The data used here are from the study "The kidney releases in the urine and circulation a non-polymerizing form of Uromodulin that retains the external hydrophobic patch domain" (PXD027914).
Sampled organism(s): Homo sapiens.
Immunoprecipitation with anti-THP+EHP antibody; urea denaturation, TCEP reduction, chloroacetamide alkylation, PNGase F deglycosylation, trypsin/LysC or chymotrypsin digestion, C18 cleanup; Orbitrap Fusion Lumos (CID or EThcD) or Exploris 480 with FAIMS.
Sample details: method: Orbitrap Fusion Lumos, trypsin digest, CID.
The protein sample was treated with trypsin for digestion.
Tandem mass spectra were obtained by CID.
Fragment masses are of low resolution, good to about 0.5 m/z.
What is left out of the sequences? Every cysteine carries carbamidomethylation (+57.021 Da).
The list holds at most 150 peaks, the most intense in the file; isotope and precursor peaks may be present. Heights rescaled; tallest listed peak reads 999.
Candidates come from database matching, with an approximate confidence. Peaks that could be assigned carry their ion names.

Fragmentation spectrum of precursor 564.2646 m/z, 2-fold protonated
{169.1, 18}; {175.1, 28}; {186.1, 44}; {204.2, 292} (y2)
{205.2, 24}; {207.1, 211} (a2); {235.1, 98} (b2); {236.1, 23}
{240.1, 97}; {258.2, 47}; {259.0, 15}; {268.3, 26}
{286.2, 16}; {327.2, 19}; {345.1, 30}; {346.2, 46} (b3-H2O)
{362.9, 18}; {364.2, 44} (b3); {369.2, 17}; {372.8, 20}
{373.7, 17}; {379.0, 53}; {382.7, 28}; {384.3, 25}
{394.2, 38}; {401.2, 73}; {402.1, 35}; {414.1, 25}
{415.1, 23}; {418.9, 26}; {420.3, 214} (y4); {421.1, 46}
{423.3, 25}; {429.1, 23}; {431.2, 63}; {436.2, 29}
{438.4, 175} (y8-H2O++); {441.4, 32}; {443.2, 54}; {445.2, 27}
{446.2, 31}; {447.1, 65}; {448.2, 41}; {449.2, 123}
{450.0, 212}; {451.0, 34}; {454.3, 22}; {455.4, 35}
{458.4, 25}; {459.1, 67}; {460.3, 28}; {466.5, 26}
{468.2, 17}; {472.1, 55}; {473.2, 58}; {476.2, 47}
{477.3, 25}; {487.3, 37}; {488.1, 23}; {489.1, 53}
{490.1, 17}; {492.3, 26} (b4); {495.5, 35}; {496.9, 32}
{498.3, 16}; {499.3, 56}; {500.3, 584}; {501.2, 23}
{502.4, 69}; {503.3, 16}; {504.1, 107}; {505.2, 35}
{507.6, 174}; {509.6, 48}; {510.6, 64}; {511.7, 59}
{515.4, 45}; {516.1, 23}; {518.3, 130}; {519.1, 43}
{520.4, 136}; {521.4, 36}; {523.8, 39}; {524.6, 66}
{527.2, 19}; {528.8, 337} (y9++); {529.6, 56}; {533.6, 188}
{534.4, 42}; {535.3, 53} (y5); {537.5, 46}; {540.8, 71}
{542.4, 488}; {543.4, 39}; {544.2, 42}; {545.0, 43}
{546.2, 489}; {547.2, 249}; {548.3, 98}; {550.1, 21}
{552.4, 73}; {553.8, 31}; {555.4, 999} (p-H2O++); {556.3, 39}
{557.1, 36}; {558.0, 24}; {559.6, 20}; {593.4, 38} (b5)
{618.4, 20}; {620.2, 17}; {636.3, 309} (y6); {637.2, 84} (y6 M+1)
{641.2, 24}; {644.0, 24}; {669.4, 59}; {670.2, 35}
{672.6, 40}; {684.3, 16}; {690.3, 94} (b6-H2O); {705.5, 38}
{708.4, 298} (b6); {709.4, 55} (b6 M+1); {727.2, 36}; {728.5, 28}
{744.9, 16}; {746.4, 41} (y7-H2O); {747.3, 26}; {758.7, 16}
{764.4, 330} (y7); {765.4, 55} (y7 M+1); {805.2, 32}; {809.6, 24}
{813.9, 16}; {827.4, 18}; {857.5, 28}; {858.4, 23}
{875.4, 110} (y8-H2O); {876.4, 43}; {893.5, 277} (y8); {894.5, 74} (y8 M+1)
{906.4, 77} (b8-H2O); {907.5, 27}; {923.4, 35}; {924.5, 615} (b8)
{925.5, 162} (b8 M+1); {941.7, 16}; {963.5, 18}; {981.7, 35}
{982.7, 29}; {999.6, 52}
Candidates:
1) AYEKTDTDGK (prob. 0.99)
Modified residues: none
Formula: C47H74N12O20
Error: +0.4 ppm
Intensity explained: 43%
Bonds covered: 7 of 9
Precursor neutral mass: 1126.515 Da